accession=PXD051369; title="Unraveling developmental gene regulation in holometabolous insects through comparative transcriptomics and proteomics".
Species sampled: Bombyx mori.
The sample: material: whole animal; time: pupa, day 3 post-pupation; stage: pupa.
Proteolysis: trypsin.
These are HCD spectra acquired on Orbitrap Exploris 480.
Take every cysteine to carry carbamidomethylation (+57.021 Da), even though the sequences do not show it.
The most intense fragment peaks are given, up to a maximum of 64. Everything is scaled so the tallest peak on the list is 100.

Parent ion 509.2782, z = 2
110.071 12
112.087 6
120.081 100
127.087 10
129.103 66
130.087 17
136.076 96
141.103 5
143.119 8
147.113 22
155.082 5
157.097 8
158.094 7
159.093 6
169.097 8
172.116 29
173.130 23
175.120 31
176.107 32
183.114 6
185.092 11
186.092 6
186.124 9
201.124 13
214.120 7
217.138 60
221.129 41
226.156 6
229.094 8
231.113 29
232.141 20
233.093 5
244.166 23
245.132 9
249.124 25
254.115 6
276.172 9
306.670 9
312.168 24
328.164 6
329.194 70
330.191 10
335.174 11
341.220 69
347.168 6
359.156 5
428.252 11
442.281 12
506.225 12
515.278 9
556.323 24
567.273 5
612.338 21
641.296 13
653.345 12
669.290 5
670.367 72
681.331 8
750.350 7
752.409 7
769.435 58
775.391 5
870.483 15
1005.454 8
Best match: FTVNNIPGR
Confidence: 99%
Modified residues: none | Molecular formula: C45H72N14O13 | Calculated mass: 1016.5403 Da | Precursor mass error: +1.5 ppm | Matched intensity: 49% | Backbone bonds with an ion: 8 of 8
Fragment matches: 175.120 -> y1 +R; 232.141 -> y2 +G; 329.194 -> y3 +P; 442.281 -> y4 +I; 556.323 -> y5 +N; 670.367 -> y6 +N; 769.435 -> y7 +V; 870.483 -> y8 +T; 249.124 -> b2 +FT; 158.094 -> y1-NH3; 312.168 -> y3-NH3; 653.345 -> y6-NH3; 752.409 -> y7-NH3; 231.113 -> b2-H2O; 221.129 -> a2; 127.087 -> int PG-CO; 155.082 -> int PG; 173.130 -> int TV-CO; 183.114 -> int TV-H2O; 186.124 -> int VN-CO; 201.124 -> int TV; 214.120 -> int VN; 229.094 -> int NN; 328.164 -> int VNN; 112.087 -> Imm-R-NH3; 120.081 -> Imm-F
Likely co-fragmented peptide: MIFKDDYPSSPPK/3 at m/z 508.92, with 147.113 -> y1; 244.166 -> y2; 245.132 -> b2; 341.220 -> y3; 428.252 -> y4; 612.338 -> y6; 750.350 -> b6; 1005.454 -> y9